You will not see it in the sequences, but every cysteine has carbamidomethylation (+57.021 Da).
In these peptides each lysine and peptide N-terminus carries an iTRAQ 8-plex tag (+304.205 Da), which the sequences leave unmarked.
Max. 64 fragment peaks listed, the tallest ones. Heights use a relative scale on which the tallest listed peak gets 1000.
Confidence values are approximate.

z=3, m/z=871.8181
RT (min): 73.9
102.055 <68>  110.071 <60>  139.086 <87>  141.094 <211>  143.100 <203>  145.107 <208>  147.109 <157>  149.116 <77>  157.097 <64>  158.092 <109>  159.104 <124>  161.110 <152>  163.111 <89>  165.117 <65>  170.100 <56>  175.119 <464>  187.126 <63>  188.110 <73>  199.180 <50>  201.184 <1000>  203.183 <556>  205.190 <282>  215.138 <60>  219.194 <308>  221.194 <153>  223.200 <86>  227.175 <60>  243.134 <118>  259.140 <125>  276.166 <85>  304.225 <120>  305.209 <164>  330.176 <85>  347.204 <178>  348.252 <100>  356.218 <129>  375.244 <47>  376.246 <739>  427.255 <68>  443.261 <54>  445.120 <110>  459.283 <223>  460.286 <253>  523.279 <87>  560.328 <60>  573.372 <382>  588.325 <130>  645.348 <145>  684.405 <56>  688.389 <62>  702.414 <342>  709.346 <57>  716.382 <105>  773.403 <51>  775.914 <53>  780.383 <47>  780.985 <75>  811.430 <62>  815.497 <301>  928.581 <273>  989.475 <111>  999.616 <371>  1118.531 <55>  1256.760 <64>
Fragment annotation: 175.119 y1+, 276.166 y2+, 347.204 y3+, 460.286 y4+, 573.372 y5+, 702.414 y6+, 815.497 y7+, 928.581 y8+, 999.616 y9+, 780.985 y11++, 376.246 b1+, 523.279 b2+, 709.346 b4+, 780.383 b5+, 158.092 y1-NH3+, 259.140 y2-NH3+, 330.176 y3-NH3+, 443.261 y4-NH3+, 684.405 y6-H2O+, 459.283 b2-CH4SO+, 588.325 b3-CH4SO+, 645.348 b4-CH4SO+, 716.382 b5-CH4SO+, 773.403 b6-CH4SO+, 989.475 b8-CH4SO+, 1118.531 b9-CH4SO+, 348.252 a1+, 199.180 int(LI-CO), 215.138 int(IE-CO), 227.175 int(LI), 243.134 int(IE), 356.218 int(LIE), 427.255 int(ALIE), 102.055 imm E, 305.209 tag ion
Proposed peptide: AM[Oxidation]EGAGTDEKALIEILATR (confident)
PTMs: oxidation on M2
Elemental formula: C98[13C]14H193N29[15N]2O37S
Calculated monoisotopic mass: 2612.4305 Da
Error: +0.8 ppm
Matched intensity: 55%
Bond coverage: 14 of 18
Residues the ladder does not order: E3-G4, G6-D8, E9-K10

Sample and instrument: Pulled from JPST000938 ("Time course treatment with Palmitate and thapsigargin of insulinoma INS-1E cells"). The material is from Rattus rattus. Experimental condition: material: INS-1E insulinoma cells; strain: INS-1E. The digesting enzyme was trypsin. MS instrument: LTQ Orbitrap Velos | fragmentation: HCD.